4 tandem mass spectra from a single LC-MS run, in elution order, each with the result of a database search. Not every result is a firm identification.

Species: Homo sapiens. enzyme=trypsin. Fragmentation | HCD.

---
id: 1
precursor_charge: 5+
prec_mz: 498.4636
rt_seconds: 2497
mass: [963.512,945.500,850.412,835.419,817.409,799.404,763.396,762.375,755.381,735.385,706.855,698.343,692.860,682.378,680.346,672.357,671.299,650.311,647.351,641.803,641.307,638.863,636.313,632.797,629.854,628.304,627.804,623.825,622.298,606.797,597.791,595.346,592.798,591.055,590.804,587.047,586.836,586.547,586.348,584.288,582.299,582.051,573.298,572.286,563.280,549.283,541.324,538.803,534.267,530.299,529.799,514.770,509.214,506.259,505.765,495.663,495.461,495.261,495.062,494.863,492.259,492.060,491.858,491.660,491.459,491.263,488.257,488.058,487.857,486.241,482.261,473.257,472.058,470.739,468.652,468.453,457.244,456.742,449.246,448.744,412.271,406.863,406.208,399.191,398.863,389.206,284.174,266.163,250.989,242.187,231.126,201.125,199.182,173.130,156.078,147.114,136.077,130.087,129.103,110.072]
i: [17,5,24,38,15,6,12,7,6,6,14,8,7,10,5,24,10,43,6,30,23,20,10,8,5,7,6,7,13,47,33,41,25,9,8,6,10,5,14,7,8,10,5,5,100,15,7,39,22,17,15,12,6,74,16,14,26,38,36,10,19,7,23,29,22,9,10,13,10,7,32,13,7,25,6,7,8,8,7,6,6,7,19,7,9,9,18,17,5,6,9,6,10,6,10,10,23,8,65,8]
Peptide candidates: {"DFRRTTYANSSLIKYMEKHK": "99%"}
PTMs: none | Formula: C110H174N32O32S | Intensity explained: 64% | Bonds covered: 13 of 19 | Protein match: Cyclin-dependent kinase 19 (CDK19, Q9BWU1) | Location: 282-301
Ions assigned:
Imm-H 110.072
y1-H2O 129.103
y1-NH3 130.087
Imm-Y 136.077
y1 147.114
internal SL-CO 173.130
internal SL 201.125
internal IK 242.187
y2-H2O 266.163
y2 284.174
b6++ 389.206
y3 412.271
b7++ 470.739
y7-H2O++ 473.257
y7++ 482.261
precursor-H2O^5 494.863
precursor-NH3^5 495.062
precursor-NH3^5 13C 495.261
precursor-NH3^5 13C2 495.461
precursor-NH3^5 13C3 495.663
b8++ 506.259
y8-H2O++ 529.799
y8-H2O++ 13C 530.299
y8++ 538.803
b9++ 563.280
y9-NH3++ 586.836
y9++ 595.346
b10-H2O++ 597.791
b10++ 606.797
y10-H2O++ 629.854
y10++ 638.863
b11-H2O++ 641.307
b11-NH3++ 641.803
b11++ 650.311
y5 672.357
y11++ 682.378
b12-NH3++ 698.343
b12++ 706.855
b13++ 763.396
y6-H2O 817.409
y6 835.419
y7-H2O 945.500
y7 963.512

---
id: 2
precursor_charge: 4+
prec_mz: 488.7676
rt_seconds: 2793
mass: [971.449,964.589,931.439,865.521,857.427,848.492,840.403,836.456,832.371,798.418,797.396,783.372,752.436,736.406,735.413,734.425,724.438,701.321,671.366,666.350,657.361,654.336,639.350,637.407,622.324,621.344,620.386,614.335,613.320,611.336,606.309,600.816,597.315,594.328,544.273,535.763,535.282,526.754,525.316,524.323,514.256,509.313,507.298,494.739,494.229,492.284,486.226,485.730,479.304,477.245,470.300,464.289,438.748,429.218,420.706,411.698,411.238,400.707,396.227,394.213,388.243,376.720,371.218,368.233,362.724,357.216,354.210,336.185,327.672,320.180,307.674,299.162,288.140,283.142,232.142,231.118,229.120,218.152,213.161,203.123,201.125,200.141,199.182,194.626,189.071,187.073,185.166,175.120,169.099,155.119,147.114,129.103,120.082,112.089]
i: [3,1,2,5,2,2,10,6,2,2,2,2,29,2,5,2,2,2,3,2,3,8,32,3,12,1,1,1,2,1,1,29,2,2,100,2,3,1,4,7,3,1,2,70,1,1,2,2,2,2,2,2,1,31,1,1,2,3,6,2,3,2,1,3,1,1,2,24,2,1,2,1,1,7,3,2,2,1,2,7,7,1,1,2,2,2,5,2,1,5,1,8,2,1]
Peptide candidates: {"DLKPANILVMGEGPERGR": "99%"}
PTMs: none | Formula: C83H142N26O26S | Intensity explained: 84% | Bonds covered: 13 of 17
Ions assigned:
Imm-R-NH3 112.089
internal PA 169.099
y1 175.120
internal LV-CO 185.166
internal GE 187.073
internal MG 189.071
y3++ 194.626
a2 201.125
internal VM-CO 203.123
internal LV 213.161
b2 229.120
internal VM 231.118
y2 232.142
internal PAN 283.142
internal VMG 288.140
y5-NH3++ 299.162
y5++ 307.674
b6++ 320.180
y6-NH3++ 327.672
y6++ 336.185
b3 357.216
y3-NH3 371.218
b7++ 376.720
y3 388.243
internal PANI 396.227
y7++ 400.707
internal KPAN 411.238
y8-NH3++ 420.706
y8++ 429.218
y9-H2O++ 485.730
y9-NH3++ 486.226
y9++ 494.739
b5-H2O 507.298
internal PANIL 509.313
y10-NH3++ 535.763
y10++ 544.273
y5-NH3 597.315
y11++ 600.816
y5 614.335
b6-H2O 621.344
b6-NH3 622.324
b6 639.350
y6-NH3 654.336
y12++ 657.361
y6 671.366
a7 724.438
b7-H2O 734.425
b7-NH3 735.413
b7 752.436
y15++ 798.418
y8-NH3 840.403
b8-NH3 848.492
y8 857.427
b8 865.521
b9 964.589
y9-NH3 971.449

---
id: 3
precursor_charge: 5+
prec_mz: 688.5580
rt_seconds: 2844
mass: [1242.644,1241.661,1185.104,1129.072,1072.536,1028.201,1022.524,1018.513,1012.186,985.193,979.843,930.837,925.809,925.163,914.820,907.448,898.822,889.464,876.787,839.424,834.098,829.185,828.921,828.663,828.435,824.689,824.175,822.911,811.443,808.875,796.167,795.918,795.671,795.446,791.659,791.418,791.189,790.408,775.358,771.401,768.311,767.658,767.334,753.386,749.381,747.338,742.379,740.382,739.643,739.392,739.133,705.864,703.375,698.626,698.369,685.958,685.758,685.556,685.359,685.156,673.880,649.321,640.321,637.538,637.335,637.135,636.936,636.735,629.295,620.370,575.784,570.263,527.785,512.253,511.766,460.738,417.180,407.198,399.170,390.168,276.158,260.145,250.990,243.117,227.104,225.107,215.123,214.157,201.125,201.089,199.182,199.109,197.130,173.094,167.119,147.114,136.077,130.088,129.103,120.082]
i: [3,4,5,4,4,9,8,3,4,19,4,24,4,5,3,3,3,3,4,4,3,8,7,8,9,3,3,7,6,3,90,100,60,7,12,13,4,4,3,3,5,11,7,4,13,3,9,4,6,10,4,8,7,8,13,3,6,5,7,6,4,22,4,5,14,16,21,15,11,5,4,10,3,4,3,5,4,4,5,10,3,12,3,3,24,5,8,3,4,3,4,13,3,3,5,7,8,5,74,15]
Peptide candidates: {"KMPEYPTLQKDFRRTTYANSSLIKYMEK": "90%"}
PTMs: none | Formula: C154H244N40O45S2 | Intensity explained: 31% | Bonds covered: 10 of 27 | Protein match: Cyclin-dependent kinase 19 (CDK19, Q9BWU1) | Location: 272-299
Ions assigned:
Imm-F 120.082
y1-H2O 129.103
y1-NH3 130.088
Imm-Y 136.077
y1 147.114
b2-NH3 243.117
b2 260.145
y2 276.158
y3-NH3 390.168
y3 407.198
y4 570.263
y26^5 636.735
y26^5 13C 636.936
y26^5 13C2 637.135
y26^5 13C3 637.335
precursor-NH3^5 685.156
precursor-NH3^5 13C 685.359
precursor-NH3^5 13C2 685.556
precursor-NH3^5 13C3 685.758
y17+++ 703.375
y6 811.443
b22+++ 876.787
y23+++ 930.837
y24+++ 985.193
y25+++ 1028.201

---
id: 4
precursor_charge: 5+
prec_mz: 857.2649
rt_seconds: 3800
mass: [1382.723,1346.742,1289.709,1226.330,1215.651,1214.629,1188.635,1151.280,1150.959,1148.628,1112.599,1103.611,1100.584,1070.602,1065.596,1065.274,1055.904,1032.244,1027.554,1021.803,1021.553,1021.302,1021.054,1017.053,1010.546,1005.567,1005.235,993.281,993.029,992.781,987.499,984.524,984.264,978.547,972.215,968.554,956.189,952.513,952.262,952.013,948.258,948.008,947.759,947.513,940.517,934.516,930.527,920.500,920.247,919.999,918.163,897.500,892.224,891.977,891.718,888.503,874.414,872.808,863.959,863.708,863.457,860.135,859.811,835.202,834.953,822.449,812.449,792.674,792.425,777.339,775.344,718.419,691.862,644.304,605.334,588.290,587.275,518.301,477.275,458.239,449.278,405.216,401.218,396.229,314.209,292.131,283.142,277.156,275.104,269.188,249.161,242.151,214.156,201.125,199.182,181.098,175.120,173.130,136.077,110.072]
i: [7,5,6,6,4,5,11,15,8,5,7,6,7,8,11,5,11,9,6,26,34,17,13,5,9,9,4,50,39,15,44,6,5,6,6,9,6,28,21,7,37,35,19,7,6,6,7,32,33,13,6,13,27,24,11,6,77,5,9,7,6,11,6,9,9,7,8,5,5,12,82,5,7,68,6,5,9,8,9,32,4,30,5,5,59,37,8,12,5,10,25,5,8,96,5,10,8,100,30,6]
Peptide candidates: {"SLLYQILDGIHYLHANWVLHRDLKPANILVMGEGPER as its M+1 isotope": "60%", "SLLYQILDGIHYLHAN(deam)WVLHRDLKPANILVMGEGPER": "30%"}
Deamidation and a 13C precursor both add about 1 Da.
Ions assigned for the first candidate:
Imm-H 110.072
Imm-Y 136.077
a2 173.130
y1 175.120
b2 201.125
internal QI-CO 214.156
internal QI 242.151
internal LY-CO 249.161
internal LY 277.156
internal PAN 283.142
internal YQ 292.131
b3 314.209
internal PANI 396.229
y3 401.218
internal LYQ 405.216
a4 449.278
y4 458.239
b4 477.275
internal LLYQ 518.301
b5 605.334
y6 644.304
y13++ 691.862
b6 718.419
y7 775.344
y15++ 812.449
y8 874.414
y24+++ 918.163
y9 987.499
y27+++ 1055.904
y10 1100.584
y29+++ 1112.599
y31+++ 1188.635
y11 1214.629
y32+++ 1226.330
y13 1382.723